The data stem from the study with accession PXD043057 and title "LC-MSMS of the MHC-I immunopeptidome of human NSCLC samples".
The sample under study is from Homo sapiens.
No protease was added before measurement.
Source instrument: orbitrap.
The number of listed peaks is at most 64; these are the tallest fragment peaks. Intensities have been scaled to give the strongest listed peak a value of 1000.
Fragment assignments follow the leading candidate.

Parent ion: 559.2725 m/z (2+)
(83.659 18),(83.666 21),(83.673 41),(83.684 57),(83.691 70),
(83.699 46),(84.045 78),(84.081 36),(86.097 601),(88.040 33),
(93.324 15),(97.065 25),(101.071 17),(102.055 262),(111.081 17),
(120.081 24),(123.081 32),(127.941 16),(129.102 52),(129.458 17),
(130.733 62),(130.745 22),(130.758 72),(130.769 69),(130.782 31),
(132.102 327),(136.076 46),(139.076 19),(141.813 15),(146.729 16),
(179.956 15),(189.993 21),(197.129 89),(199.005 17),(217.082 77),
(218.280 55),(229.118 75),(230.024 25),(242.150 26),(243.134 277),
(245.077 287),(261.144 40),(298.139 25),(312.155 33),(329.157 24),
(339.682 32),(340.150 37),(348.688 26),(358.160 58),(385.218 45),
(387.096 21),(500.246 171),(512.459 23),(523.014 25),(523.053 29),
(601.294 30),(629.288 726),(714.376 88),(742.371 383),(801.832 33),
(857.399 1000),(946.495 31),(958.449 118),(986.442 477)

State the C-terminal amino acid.
L/I (leucine or isoleucine).

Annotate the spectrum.
mz,ion
132.102,y1 +I
261.144,y2 +E
385.218,b3 +REV
500.246,b4 +D
629.288,b5 +E
742.371,b6 +I
857.399,b7 +D
986.442,b8 +E
243.134,y2-H2O
358.160,y3-H2O
601.294,a5
714.376,a6
958.449,a8
217.082,int. DE-CO
229.118,int. EV
245.077,int. DE
84.045,imm E-H2O
86.097,imm L/I
88.040,imm D
102.055,imm E

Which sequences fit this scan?
REVDEIDEI
Chance of being right: 99%
Close rivals: none in contention

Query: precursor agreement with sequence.
Error +0.5 ppm vs. calculated m/z 559.2722.

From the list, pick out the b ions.
b3, b4, b5, b6, b7 and b8.

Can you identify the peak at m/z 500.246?
The identity of the m/z 500.246 peak is b4: the first 4 residues (REVD), charge 1+.